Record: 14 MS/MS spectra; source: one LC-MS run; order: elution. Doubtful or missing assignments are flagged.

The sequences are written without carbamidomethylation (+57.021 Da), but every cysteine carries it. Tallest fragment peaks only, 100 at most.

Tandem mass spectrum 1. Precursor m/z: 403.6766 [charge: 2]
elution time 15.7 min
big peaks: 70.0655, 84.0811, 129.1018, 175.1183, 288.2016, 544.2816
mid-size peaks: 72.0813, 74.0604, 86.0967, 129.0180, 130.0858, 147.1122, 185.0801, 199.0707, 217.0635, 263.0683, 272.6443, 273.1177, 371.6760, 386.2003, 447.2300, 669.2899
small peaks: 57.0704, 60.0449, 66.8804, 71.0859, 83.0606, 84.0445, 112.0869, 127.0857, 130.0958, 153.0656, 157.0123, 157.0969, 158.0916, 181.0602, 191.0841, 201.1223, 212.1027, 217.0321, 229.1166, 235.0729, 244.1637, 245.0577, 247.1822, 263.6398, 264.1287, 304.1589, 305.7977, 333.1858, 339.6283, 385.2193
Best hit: M(+15.99)DPNTGR (55%); other (45%)
Peak assignments: 70.0655 [imm(P)], 74.0604 [imm(T)], 112.0869 [imm(R-NH3)], 158.0916 [y1-NH3+], 175.1183 [y1+], 199.0707 [b2-CH4SO+], 212.1027 [PN internal], 235.0729 [a2+], 245.0577 [b2-H2O+], 263.0683 [b2+], 263.6398 [y5-H2O++], 264.1287 [y5-NH3++], 272.6443 [y5++], 273.1177 [NTG internal], 333.1858 [y3+], 371.6760 [parent-CH4SO++], 447.2300 [y4+], 544.2816 [y5+]

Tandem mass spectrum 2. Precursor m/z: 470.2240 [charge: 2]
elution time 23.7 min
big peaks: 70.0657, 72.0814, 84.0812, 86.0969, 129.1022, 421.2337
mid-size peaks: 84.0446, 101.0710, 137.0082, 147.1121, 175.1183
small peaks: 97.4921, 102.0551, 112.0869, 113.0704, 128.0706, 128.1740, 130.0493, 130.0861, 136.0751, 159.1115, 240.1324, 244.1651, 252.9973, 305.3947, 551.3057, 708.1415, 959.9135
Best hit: unassigned

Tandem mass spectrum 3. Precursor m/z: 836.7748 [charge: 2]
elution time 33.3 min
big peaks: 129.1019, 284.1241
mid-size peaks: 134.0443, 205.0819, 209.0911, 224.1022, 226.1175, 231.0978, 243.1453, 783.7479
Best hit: no peptide assigned

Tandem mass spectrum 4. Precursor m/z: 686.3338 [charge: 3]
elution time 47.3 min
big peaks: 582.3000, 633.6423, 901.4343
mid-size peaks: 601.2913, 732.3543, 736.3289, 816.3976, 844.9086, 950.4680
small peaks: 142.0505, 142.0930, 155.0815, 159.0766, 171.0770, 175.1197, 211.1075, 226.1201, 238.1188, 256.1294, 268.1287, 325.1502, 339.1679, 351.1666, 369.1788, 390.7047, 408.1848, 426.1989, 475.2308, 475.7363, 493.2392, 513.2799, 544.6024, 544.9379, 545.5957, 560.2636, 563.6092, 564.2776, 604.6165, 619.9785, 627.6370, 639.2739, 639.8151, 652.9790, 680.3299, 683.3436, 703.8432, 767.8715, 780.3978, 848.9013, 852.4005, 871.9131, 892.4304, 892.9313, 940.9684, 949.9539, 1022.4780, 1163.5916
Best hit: unassigned

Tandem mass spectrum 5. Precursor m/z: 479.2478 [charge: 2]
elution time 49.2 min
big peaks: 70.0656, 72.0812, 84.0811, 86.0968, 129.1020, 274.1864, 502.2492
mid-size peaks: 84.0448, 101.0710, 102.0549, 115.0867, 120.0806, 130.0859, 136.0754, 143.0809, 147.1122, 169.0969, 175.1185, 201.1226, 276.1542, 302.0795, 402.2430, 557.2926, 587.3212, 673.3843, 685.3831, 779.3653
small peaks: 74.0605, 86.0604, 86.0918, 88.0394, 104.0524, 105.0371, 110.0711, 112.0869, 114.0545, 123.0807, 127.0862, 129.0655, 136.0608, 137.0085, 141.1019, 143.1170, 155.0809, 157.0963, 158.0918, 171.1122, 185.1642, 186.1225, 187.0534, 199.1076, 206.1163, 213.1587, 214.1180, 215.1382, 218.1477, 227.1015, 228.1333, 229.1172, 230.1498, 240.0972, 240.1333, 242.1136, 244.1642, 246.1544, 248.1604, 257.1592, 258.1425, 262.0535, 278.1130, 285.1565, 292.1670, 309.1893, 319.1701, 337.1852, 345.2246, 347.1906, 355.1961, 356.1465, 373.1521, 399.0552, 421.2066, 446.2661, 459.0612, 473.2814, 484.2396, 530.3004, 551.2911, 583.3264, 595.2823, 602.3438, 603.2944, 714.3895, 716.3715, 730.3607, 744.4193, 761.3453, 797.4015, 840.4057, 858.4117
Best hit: no reliable match

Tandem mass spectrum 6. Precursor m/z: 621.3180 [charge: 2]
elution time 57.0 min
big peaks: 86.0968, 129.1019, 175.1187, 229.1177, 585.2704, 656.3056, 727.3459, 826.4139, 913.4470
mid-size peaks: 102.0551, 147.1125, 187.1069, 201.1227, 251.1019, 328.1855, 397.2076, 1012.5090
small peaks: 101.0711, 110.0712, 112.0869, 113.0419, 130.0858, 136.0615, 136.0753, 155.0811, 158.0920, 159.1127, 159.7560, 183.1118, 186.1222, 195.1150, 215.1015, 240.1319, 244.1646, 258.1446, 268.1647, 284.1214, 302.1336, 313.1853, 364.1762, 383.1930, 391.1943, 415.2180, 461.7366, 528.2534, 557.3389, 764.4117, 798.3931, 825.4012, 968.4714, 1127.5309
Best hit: not identified
Some peaks fit a peptide that may have been co-isolated: IDVSVAAGHTDR (2+), giving 175.1187 [y1+], 229.1177 [b2+], 328.1855 [b3+], 391.1943 [y3+], 415.2180 [b4+], 528.2534 [y4+], 585.2704 [y5+], 727.3459 [y7+], 826.4139 [y8+], 913.4470 [y9+]

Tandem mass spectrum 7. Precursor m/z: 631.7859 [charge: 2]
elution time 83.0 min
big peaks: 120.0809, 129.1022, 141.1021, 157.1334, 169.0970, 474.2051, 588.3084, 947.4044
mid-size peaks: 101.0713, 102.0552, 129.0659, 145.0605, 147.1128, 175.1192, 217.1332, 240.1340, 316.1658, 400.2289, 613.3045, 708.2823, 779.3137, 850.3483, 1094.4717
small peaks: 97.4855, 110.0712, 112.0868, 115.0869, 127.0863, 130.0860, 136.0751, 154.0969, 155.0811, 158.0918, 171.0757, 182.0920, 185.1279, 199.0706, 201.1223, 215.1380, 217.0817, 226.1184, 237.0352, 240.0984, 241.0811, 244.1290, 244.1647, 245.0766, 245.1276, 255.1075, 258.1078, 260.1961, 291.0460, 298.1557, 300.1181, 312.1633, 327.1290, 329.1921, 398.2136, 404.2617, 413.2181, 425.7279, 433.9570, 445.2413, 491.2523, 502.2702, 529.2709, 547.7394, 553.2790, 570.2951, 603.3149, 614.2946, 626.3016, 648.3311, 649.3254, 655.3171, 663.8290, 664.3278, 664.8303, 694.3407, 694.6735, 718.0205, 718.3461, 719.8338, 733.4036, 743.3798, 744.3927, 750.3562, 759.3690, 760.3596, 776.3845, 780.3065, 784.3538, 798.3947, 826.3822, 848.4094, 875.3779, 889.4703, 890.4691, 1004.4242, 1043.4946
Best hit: none found
Some peaks fit a peptide that may have been co-isolated: ALEEKDQTQEQESLLQEDKTR (4+), giving 175.1192 [y1+], 185.1279 [b2+], 404.2617 [y3+], 648.3311 [y5+], 776.3845 [y6+], 889.4703 [y7+], 1043.4946 [b9+]

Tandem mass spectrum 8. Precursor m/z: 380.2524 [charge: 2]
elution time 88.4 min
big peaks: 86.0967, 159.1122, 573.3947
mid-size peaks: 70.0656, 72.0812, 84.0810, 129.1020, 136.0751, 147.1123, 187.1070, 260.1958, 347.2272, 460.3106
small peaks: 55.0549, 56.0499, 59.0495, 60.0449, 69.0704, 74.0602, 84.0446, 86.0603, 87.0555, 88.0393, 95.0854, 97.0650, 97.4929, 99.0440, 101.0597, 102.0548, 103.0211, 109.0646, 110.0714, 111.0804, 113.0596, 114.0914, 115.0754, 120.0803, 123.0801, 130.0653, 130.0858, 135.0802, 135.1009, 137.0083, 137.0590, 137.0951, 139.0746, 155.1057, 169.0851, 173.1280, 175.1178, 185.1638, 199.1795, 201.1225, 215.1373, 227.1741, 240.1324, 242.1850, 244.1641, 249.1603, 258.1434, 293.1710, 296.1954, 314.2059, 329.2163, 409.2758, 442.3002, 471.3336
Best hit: SVLISLK (80%); other (20%)
Peak assignments: 60.0449 [a1+], 72.0812 [imm(V)], 84.0810 [imm(K-NH3)], 86.0967 [imm(L/I)], 129.1020 [y1-H2O+], 130.0858 [y1-NH3+], 147.1123 [y1+], 159.1122 [a2+], 173.1280 [IS-CO internal], 187.1070 [b2+], 199.1795 [LI-CO internal], 201.1225 [IS internal], 227.1741 [LI internal], 242.1850 [y2-H2O+], 260.1958 [y2+], 296.1954 [LIS-H2O internal], 314.2059 [LIS internal], 329.2163 [y3-H2O+], 347.2272 [y3+], 442.3002 [y4-H2O+], 460.3106 [y4+], 573.3947 [y5+]

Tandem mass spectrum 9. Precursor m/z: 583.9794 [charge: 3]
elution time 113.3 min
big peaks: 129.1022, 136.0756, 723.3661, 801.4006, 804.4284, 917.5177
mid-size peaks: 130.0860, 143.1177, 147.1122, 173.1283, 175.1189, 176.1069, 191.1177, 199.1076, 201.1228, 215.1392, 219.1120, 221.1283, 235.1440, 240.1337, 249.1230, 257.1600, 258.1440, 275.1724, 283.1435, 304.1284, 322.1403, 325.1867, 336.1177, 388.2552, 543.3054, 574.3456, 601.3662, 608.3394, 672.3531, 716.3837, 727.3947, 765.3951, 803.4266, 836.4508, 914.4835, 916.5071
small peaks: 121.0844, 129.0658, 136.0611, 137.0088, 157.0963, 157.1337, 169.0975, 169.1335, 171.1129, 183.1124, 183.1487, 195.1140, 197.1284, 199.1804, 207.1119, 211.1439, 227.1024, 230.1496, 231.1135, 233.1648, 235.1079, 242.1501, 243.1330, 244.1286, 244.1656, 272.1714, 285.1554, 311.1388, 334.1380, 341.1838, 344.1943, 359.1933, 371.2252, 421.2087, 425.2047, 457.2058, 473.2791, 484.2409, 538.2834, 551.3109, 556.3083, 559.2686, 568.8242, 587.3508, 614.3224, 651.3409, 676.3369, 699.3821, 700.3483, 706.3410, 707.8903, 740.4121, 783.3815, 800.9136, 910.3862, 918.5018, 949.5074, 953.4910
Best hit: none found

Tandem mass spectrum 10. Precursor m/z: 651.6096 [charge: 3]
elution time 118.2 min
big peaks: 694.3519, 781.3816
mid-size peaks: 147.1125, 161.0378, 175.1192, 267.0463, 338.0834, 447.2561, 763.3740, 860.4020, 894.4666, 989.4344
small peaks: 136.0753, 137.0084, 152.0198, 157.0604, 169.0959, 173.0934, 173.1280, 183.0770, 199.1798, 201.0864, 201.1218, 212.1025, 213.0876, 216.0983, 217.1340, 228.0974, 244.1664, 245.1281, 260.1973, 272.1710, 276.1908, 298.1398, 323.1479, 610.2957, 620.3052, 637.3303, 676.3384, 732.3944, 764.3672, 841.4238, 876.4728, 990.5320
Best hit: unknown

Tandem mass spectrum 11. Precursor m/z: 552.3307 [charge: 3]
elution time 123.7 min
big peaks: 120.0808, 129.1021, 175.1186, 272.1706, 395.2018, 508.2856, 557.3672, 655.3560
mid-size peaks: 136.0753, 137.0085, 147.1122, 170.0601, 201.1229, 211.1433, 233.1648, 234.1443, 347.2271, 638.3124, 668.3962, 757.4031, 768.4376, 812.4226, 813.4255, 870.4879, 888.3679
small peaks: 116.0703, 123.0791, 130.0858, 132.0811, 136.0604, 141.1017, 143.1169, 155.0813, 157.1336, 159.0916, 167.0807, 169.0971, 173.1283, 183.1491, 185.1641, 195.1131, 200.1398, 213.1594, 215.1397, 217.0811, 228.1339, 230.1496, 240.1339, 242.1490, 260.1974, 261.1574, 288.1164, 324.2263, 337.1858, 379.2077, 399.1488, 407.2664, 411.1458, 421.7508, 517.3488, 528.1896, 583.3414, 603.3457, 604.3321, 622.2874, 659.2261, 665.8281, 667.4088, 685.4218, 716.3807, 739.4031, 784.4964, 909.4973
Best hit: no peptide assigned
Some peaks fit a peptide that may have been co-isolated: KKELEEIVQPIISK (3+), giving 147.1122 [y1+], 234.1443 [y2+], 347.2271 [y3+], 557.3672 [y5+], 685.4218 [y6+], 784.4964 [y7+], 870.4879 [b7+]

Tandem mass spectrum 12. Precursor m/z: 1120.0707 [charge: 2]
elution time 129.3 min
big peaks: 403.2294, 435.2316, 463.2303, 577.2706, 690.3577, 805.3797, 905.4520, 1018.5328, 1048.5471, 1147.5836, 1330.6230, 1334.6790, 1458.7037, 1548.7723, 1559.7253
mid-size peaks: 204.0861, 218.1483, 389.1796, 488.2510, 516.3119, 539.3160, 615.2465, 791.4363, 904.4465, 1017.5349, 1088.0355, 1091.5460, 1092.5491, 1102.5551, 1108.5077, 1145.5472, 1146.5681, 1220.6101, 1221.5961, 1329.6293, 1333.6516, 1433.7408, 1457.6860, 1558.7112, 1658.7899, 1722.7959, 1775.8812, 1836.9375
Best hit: not identified

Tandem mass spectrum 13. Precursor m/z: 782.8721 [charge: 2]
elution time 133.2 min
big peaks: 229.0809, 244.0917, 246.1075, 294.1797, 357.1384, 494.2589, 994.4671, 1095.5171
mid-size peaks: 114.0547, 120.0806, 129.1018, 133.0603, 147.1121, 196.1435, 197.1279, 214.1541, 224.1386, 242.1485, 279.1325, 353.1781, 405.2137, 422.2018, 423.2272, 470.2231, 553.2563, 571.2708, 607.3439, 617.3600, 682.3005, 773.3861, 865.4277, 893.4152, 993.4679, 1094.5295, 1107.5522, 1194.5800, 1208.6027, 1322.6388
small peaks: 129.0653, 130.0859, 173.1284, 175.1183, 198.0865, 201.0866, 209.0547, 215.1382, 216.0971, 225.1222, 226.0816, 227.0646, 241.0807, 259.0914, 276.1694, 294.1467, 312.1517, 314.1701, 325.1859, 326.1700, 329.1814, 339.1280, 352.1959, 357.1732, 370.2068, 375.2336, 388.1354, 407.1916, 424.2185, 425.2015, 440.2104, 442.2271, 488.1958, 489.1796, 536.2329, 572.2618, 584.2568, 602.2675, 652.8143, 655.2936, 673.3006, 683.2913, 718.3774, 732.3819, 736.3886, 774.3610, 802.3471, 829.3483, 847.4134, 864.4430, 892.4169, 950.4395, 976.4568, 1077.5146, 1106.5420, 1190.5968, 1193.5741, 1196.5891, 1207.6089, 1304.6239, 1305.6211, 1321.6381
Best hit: unassigned
Some peaks fit a peptide that may have been co-isolated: QLQSLTCDLESLR (2+), giving 175.1183 [y1+], 242.1485 [b2+], 370.2068 [b3+], 375.2336 [y3+], 617.3600 [y5+], 892.4169 [y7+], 993.4679 [y8+], 1321.6381 [y11+]

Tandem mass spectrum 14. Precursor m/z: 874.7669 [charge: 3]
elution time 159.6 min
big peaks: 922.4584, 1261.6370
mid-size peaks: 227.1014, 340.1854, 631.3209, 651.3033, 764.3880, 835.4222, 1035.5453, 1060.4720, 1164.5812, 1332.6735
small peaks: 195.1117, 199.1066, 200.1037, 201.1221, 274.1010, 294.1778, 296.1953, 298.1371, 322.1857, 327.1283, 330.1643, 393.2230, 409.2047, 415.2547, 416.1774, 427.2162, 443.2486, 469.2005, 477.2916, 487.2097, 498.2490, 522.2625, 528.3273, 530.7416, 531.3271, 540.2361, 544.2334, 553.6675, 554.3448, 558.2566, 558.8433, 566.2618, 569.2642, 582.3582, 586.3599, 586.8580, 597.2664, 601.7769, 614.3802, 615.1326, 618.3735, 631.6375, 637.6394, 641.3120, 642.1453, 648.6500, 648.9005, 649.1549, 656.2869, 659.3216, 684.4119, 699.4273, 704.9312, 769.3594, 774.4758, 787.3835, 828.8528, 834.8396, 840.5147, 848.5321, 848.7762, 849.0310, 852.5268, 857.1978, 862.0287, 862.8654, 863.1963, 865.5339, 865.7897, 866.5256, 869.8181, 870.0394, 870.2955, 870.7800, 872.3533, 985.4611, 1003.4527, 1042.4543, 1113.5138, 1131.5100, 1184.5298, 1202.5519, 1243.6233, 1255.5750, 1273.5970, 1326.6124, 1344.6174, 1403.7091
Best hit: LIESTSTMDGAIAAALLMFGDAGGGPR (45%); other (55%)
Peak assignments: 330.1643 [IES internal], 415.2547 [a4+], 443.2486 [b4+], 530.7416 [y11-NH3++], 1243.6233 [y13-H2O+], 1261.6370 [y13+], 1332.6735 [y14+], 1403.7091 [y15+]

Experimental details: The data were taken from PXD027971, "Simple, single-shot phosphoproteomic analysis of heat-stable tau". Species in the dataset: Macaca mulatta and Rattus norvegicus. Sample details: material: dorsolateral prefrontal cortex; time: 15.5 years of age; age group: young; extract: heat-stable fraction, total lysate (unenriched). For digestion, trypsin was used. MS/MS acquired on Q Exactive.